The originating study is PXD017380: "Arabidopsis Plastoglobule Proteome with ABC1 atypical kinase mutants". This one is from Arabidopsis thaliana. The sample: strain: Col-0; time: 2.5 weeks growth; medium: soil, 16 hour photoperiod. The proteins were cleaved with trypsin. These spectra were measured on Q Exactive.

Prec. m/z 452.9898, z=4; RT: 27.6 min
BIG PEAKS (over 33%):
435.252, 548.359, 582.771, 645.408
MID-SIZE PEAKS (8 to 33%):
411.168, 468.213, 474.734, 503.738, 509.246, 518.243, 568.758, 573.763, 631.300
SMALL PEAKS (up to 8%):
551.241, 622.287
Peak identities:
y4 548.359
y5 +P 645.408
b4 411.168
b10^2 474.734
b12^2 +SE 582.771
b13^2 +P 631.300
b11-H2O^2 509.246
b12-H2O^2 573.763
b13-H2O^2 622.287
int. PPGSE 468.213
Assignment: ASHDSAKPPGSEPILFR
Estimated probability: 0.90
Modifications: none; Molecular formula: C80H125N23O25; Monoisotopic mass: 1807.9217 Da; Precursor error: +4.6 ppm; Bonds covered: 4 of 16; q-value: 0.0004; Precursor neutral mass: 1807.930 Da; Order not fixed by the main ion series: A1-D4, S5-G10, S11-E12, I14-R17